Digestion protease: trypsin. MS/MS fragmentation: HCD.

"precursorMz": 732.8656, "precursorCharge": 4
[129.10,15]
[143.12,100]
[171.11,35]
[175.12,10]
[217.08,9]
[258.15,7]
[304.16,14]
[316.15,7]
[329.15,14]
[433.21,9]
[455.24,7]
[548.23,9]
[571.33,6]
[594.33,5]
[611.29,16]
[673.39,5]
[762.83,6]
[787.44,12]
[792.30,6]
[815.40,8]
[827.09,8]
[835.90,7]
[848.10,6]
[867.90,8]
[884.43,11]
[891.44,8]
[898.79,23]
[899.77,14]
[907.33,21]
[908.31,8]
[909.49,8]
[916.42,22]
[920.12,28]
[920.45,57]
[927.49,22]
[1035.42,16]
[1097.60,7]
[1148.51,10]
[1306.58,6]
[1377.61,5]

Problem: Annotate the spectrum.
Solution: 175.12 y1 +R, 304.16 y2 +E, 433.21 y3 +E, 548.23 y4 +D, 792.30 y6 +ED, 907.33 y7 +D, 1035.42 y8 +K, 1148.51 y9 +I, 1306.58 y11 +SA, 1377.61 y12 +A, 762.83 y13 2+ +M(ox), 867.90 y15 2+ +PI, 916.42 y16 2+ +P, 611.29 y16 3+, 848.10 y23 3+, 920.12 y25 3+ +SE, 171.11 b2 +AV, 258.15 b3 +S, 1097.60 b11, 835.90 y15-CH4SO 2+, 884.43 y16-CH4SO 2+, 143.12 a2, 217.08 int SE, 316.15 int VSE, 455.24 int PPIM(ox), 920.45 y25 3+ 13C

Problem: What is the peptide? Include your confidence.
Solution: {"AVSEVVRPASTPPIM(ox)ASAIKDEDDEER": 0.99}

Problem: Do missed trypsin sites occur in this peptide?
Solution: 1, namely after K20.

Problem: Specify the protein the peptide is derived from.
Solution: SRC kinase signaling inhibitor 1 (Srcin1, Q9QWI6, Mus musculus), residues 1125 to 1151; number of other genes with the same peptide: 1.

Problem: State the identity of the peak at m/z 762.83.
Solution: You are looking at y13 2+ at m/z 762.83, which corresponds to the last 13 residues (MASAIKDEDDEER), charge 2+.

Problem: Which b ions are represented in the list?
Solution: b2, b3 and b11.